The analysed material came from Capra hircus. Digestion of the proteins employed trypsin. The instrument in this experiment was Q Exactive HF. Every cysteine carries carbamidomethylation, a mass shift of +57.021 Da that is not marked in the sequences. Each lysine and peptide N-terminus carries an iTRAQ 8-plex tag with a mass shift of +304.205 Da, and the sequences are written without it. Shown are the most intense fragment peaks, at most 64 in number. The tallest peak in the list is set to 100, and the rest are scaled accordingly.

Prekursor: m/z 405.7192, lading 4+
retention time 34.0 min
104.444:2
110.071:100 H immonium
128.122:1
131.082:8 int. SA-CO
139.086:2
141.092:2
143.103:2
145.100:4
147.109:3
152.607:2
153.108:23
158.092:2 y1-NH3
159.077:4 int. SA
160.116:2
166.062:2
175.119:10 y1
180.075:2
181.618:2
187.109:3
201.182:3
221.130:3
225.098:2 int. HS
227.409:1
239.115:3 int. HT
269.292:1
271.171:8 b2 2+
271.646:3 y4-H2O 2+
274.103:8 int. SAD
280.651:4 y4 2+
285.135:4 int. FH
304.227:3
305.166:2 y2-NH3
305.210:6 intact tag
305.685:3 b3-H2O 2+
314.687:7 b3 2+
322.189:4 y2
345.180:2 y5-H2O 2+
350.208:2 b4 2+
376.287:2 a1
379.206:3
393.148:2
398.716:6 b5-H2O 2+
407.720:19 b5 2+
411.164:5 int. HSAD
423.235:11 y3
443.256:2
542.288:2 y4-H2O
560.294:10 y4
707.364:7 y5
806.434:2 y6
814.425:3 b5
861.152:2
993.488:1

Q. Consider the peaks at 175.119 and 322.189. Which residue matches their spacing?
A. For a gap of 147.070, the match is phenylalanine (F), with residue mass 147.068.

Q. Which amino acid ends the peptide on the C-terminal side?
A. The residue is arginine (R).

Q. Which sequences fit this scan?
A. VHSADVFHTFR (99%)

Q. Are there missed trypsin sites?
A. No missed sites.